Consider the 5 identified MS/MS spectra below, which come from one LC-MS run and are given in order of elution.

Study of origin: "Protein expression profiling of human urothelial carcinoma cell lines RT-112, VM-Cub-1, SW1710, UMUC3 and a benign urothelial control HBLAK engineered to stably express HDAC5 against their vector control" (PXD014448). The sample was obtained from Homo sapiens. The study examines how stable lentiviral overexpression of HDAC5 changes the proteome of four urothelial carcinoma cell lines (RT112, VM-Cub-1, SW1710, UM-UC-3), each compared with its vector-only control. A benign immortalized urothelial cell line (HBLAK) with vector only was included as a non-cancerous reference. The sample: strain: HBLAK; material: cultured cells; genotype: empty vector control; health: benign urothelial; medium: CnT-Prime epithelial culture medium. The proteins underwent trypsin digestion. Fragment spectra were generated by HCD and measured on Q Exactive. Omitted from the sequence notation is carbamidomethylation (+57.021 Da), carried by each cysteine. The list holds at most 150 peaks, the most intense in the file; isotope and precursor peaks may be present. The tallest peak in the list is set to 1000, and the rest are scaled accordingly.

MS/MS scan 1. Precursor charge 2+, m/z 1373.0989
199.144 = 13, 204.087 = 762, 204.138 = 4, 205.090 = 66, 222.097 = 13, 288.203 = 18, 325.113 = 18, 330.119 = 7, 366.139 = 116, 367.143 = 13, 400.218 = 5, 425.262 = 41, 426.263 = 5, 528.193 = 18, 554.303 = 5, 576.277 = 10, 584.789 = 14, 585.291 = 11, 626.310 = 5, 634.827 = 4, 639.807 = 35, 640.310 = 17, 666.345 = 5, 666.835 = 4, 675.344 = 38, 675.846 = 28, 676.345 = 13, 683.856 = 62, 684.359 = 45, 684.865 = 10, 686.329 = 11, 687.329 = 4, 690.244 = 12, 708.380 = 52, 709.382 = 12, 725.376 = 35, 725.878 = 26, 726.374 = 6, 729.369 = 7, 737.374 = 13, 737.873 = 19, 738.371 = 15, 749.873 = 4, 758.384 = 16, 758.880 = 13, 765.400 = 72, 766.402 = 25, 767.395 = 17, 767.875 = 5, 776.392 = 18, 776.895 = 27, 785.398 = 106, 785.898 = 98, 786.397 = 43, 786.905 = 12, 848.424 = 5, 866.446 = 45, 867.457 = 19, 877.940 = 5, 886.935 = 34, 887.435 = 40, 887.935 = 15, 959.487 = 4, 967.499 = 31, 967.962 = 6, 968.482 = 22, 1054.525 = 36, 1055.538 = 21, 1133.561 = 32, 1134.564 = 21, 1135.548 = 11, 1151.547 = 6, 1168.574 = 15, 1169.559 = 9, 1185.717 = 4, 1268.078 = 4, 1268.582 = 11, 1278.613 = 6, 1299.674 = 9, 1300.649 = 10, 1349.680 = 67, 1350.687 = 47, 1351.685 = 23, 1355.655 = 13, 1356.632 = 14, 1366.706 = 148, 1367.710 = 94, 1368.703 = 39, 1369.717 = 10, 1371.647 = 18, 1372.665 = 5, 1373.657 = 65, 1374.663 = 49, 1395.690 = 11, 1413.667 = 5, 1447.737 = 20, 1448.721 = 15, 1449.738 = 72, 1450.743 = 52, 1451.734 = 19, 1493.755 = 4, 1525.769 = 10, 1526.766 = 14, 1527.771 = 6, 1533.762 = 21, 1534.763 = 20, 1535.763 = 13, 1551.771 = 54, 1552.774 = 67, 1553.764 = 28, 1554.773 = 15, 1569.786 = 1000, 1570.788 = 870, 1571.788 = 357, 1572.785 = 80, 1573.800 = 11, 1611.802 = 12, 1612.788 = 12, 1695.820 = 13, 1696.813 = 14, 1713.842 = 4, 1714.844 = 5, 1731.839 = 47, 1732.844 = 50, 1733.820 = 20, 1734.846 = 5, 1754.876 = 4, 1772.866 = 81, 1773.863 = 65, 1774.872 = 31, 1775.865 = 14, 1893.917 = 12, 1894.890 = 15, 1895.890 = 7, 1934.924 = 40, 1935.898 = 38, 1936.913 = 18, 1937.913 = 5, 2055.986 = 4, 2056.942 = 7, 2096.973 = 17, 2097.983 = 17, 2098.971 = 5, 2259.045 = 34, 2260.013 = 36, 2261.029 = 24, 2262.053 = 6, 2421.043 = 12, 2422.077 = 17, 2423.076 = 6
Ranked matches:
1) VVN(HexNAc2Hex6)STTGPGEHLR (prob. 90%)
Annotated peaks:
| m/z | ion |
|---|---|
| 199.144 | b2+ |
| 204.087 | oxonium HexNAc |
| 205.090 | oxonium HexNAc isotope |
| 288.203 | y2+ |
| 366.139 | oxonium HexHexNAc |
| 367.143 | oxonium HexHexNAc isotope |
| 425.262 | y3+ |
| 426.263 | y3+ isotope |
| 528.193 | oxonium Hex2HexNAc |
| 576.277 | y11-NH3++ |
| 584.789 | y11++ |
| 585.291 | y11++ isotope |
| 683.856 | Y0++ |
| 684.359 | Y0++ isotope |
| 684.865 | Y0++ 2nd isotope |
| 708.380 | y6+ |
| 709.382 | y6+ isotope |
| 765.400 | y7+ |
| 766.402 | y7+ isotope |
| 785.398 | Y1++ |
| 785.898 | Y1++ isotope |
| 786.397 | Y1++ 2nd isotope |
| 786.905 | Y1++ 3rd isotope |
| 866.446 | y8+ |
| 867.457 | y8+ isotope |
| 886.935 | Y2++ |
| 887.435 | Y2++ isotope |
| 887.935 | Y2++ 2nd isotope |
| 967.499 | y9+ |
| 1054.525 | y10+ |
| 1055.538 | y10+ isotope |
| 1168.574 | y11+ |
| 1366.706 | Y0+ |
| 1367.710 | Y0+ isotope |
| 1368.703 | Y0+ 2nd isotope |
| 1369.717 | Y0+ 3rd isotope |
| 1569.786 | Y1+ |
| 1570.788 | Y1+ isotope |
| 1571.788 | Y1+ 2nd isotope |
| 1572.785 | Y1+ 3rd isotope |
| 1772.866 | Y2+ |
| 1773.863 | Y2+ isotope |
| 1774.872 | Y2+ 2nd isotope |
| 1775.865 | Y2+ 3rd isotope |
| 1934.924 | Y3+ |
| 2096.973 | Y4+ |
| 2097.983 | Y4+ isotope |
| 2098.971 | Y4+ 2nd isotope |

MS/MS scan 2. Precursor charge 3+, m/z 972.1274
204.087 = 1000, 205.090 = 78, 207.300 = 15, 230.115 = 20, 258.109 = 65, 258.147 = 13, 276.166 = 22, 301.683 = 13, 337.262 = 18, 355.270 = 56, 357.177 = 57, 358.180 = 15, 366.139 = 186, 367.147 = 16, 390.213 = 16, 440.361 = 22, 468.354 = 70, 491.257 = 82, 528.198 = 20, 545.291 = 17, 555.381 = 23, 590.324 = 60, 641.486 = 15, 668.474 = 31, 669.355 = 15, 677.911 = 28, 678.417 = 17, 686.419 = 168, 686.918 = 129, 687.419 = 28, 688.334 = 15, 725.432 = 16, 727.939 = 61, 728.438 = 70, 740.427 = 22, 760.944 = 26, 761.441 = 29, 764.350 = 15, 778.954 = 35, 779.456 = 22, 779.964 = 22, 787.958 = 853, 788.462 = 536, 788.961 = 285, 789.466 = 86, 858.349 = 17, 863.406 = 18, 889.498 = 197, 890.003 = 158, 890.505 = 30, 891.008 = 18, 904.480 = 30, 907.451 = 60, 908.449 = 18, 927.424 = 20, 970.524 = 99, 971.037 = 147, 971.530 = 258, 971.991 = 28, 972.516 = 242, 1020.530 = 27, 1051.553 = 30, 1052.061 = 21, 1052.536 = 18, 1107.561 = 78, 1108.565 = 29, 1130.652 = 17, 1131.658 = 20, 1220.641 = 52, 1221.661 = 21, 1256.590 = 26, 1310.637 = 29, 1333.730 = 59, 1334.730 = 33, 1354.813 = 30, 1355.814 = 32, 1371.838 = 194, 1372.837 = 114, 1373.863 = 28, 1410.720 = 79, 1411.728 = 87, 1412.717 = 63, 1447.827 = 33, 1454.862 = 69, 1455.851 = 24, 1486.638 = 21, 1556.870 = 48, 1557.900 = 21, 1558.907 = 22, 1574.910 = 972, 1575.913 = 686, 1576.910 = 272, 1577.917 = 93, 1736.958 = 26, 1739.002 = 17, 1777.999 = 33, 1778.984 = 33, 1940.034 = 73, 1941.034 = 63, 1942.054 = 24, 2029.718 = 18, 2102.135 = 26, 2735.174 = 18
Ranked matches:
1) KLLLSIN(HexNAc2Hex7)VTNTR isolated at M+2 (prob. 90%)
Annotated peaks:
| m/z | ion |
|---|---|
| 204.087 | oxonium HexNAc |
| 205.090 | oxonium HexNAc isotope |
| 276.166 | y2+ |
| 337.262 | b3-H2O+ |
| 355.270 | b3+ |
| 366.139 | oxonium HexHexNAc |
| 390.213 | y3+ |
| 440.361 | a4+ |
| 468.354 | b4+ |
| 491.257 | y4+ |
| 555.381 | b5+ |
| 590.324 | y5+ |
| 668.474 | b6+ |
| 686.419 | Y0++ |
| 686.918 | Y0++ isotope |
| 687.419 | Y0++ 2nd isotope |
| 787.958 | Y1++ |
| 788.462 | Y1++ isotope |
| 788.961 | Y1++ 2nd isotope |
| 789.466 | Y1++ 3rd isotope |
| 889.498 | Y2++ |
| 890.003 | Y2++ isotope |
| 890.505 | Y2++ 2nd isotope |
| 891.008 | Y2++ 3rd isotope |
| 904.480 | y8+ |
| 970.524 | Y3++ |
| 1051.553 | Y4++ |
| 1052.061 | Y4++ isotope |
| 1130.652 | y10+ |
| 1131.658 | y10+ isotope |
| 1371.838 | Y0+ |
| 1372.837 | Y0+ isotope |
| 1574.910 | Y1+ |
| 1575.913 | Y1+ isotope |
| 1576.910 | Y1+ 2nd isotope |
| 1577.917 | Y1+ 3rd isotope |
| 1777.999 | Y2+ |
| 1940.034 | Y3+ |
| 1941.034 | Y3+ isotope |

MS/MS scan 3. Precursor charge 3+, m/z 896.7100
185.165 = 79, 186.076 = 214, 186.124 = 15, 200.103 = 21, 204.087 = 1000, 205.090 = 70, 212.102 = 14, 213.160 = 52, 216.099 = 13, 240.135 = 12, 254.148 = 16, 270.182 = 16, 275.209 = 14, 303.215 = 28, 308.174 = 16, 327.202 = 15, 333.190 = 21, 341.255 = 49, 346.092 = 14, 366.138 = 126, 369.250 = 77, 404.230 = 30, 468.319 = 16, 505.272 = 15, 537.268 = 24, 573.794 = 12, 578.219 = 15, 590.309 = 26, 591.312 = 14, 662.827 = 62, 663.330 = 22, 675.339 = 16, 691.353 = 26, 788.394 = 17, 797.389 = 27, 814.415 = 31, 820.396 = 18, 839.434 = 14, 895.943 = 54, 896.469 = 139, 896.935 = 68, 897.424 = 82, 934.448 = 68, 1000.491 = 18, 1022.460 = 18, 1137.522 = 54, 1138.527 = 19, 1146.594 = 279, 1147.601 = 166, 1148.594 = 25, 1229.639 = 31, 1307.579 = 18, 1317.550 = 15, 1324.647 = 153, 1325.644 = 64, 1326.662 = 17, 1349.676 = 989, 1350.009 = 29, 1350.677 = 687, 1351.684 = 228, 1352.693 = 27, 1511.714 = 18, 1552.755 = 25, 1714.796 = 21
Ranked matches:
1) VIN(HexNAc2Hex7)ETWAWK isolated at M+1 (prob. 90%)
Annotated peaks:
| m/z | ion |
|---|---|
| 185.165 | a2+ |
| 186.076 | oxonium HexNAc-H2O |
| 204.087 | oxonium HexNAc |
| 205.090 | oxonium HexNAc isotope |
| 213.160 | b2+ |
| 327.202 | b3+ |
| 333.190 | y2+ |
| 366.138 | oxonium HexHexNAc |
| 404.230 | y3+ |
| 573.794 | Y0++ |
| 590.309 | y4+ |
| 591.312 | y4+ isotope |
| 675.339 | Y1++ |
| 691.353 | y5+ |
| 797.389 | b7-NH3+ |
| 814.415 | b7+ |
| 820.396 | y6+ |
| 934.448 | y7+ |
| 1000.491 | b8+ |
| 1146.594 | Y0+ |
| 1147.601 | Y0+ isotope |
| 1349.676 | Y1+ |
| 1350.677 | Y1+ isotope |
| 1351.684 | Y1+ 2nd isotope |
| 1352.693 | Y1+ 3rd isotope |
| 1552.755 | Y2+ |
| 1714.796 | Y3+ |

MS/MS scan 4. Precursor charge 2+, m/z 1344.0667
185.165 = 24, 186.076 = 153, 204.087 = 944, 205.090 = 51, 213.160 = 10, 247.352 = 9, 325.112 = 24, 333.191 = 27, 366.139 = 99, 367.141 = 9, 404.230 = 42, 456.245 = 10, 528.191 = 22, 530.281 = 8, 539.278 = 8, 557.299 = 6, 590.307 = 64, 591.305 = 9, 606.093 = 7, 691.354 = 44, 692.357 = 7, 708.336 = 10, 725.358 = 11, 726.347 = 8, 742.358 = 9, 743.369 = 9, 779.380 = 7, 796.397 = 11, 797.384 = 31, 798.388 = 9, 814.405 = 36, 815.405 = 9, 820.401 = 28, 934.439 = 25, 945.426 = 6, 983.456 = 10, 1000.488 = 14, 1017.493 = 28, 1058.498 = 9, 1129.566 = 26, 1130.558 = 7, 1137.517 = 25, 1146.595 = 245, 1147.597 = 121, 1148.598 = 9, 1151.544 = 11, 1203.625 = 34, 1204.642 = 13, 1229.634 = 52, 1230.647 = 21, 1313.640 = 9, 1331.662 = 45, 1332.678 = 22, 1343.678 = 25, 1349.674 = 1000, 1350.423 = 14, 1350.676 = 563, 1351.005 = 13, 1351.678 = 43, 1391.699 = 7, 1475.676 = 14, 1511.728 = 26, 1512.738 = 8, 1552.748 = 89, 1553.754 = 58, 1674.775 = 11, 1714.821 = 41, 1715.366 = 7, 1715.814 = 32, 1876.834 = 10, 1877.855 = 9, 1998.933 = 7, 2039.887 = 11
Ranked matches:
1) VIN(HexNAc2Hex7)ETWAWK (prob. 90%)
Annotated peaks:
| m/z | ion |
|---|---|
| 185.165 | a2+ |
| 186.076 | oxonium HexNAc-H2O |
| 204.087 | oxonium HexNAc |
| 205.090 | oxonium HexNAc isotope |
| 333.191 | y2+ |
| 366.139 | oxonium HexHexNAc |
| 367.141 | oxonium HexHexNAc isotope |
| 404.230 | y3+ |
| 528.191 | oxonium Hex2HexNAc |
| 590.307 | y4+ |
| 591.305 | y4+ isotope |
| 691.354 | y5+ |
| 692.357 | y5+ isotope |
| 725.358 | b6-H2O+ |
| 796.397 | b7-H2O+ |
| 797.384 | b7-NH3+ |
| 798.388 | b7-NH3+ isotope |
| 814.405 | b7+ |
| 815.405 | b7+ isotope |
| 820.401 | y6+ |
| 934.439 | y7+ |
| 983.456 | b8-NH3+ |
| 1000.488 | b8+ |
| 1146.595 | Y0+ |
| 1147.597 | Y0+ isotope |
| 1148.598 | Y0+ 2nd isotope |
| 1349.674 | Y1+ |
| 1350.676 | Y1+ isotope |
| 1351.678 | Y1+ 2nd isotope |
| 1552.748 | Y2+ |
| 1553.754 | Y2+ isotope |

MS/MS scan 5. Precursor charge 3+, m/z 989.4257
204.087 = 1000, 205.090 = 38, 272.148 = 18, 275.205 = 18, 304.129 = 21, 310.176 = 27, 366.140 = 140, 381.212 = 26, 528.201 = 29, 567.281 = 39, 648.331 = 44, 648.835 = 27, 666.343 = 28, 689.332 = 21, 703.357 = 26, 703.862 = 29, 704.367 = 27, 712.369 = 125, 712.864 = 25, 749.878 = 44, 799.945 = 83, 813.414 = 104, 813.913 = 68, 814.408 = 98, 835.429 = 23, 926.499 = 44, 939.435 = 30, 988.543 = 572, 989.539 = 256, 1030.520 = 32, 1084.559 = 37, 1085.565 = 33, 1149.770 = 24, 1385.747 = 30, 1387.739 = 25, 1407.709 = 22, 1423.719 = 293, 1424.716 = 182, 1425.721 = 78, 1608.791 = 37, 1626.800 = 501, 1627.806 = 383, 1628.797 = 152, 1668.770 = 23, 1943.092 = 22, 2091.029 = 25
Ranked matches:
1) AGPN(HexNAc2Hex7)GTLFVADAYK isolated at M+2 (prob. 90%)
Annotated peaks:
| m/z | ion |
|---|---|
| 204.087 | oxonium HexNAc |
| 205.090 | oxonium HexNAc isotope |
| 310.176 | y2+ |
| 366.140 | oxonium HexHexNAc |
| 381.212 | y3+ |
| 528.201 | oxonium Hex2HexNAc |
| 567.281 | y5+ |
| 648.331 | y12++ |
| 648.835 | y12++ isotope |
| 666.343 | y6+ |
| 712.369 | Y0++ |
| 813.414 | y7+ |
| 926.499 | y8+ |
| 1084.559 | y10+ |
| 1085.565 | y10+ isotope |
| 1423.719 | Y0+ |
| 1424.716 | Y0+ isotope |
| 1425.721 | Y0+ 2nd isotope |
| 1626.800 | Y1+ |
| 1627.806 | Y1+ isotope |
| 1628.797 | Y1+ 2nd isotope |